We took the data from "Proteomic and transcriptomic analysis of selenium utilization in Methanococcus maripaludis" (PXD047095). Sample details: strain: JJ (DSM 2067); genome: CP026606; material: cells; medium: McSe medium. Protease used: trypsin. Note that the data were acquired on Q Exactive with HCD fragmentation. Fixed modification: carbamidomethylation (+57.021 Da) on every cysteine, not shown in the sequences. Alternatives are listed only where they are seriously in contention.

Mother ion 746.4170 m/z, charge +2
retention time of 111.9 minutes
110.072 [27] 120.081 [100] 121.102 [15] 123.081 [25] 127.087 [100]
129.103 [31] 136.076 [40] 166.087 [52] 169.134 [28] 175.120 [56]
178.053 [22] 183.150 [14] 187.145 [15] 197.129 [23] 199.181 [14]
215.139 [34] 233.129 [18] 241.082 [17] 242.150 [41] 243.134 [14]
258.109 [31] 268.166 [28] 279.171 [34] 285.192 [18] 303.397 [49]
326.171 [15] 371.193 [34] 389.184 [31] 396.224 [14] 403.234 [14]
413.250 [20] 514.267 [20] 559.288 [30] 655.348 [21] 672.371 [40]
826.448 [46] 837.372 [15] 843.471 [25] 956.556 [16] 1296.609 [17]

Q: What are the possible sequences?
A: LGPYQIK[Carbamyl]LQELF
Chance of being right: 90%

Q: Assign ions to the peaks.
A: {"F immonium": 120.081, "Y immonium": 136.076, "y1": 166.087, "b3": 268.166, "y2": 279.171, "LQE internal": 371.193, "PYQ internal": 389.184, "QIK[Carbamyl] internal": 413.250, "b5": 559.288, "b6-NH3": 655.348, "b6": 672.371, "b7-NH3": 826.448, "b7": 843.471, "b8": 956.556}

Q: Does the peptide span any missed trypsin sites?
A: Zero missed sites.